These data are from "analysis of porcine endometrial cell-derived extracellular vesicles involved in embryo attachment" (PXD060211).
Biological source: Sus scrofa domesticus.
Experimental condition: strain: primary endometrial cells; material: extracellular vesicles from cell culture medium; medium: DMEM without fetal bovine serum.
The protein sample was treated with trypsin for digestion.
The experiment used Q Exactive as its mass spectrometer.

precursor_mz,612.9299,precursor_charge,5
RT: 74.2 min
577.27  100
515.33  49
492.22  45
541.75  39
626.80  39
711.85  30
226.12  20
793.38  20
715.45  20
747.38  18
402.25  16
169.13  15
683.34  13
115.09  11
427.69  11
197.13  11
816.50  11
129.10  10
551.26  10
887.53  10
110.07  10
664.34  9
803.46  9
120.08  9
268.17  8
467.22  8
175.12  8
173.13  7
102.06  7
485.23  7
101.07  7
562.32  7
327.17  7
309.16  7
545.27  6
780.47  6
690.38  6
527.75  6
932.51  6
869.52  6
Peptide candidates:
* (ac)-M(ox)LREEHEVAVLGAPQTSAPVATTVINIR - secure, 99%
Matched intensity: 79%
Backbone bonds with an ion: 14 of 27
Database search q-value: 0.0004
Fragment ions:
577.27,b9^2
515.33,y4
492.22,b7^2
541.75,b8^2
626.80,b10^2
711.85,b12^2
226.12,internal-PQ
715.45,y6
747.38,b13^2
402.25,y3
169.13,internal-PV-CO
683.34,b11^2
427.69,b6^2
197.13,internal-PV
816.50,y7
887.53,y8
110.07,Imm-H
268.17,internal-APV
175.12,y1
102.06,Imm-E
485.23,internal-PQTSA
101.07,Imm-Q
327.17,internal-PQT
309.16,internal-PQT-H2O
869.52,y8-H2O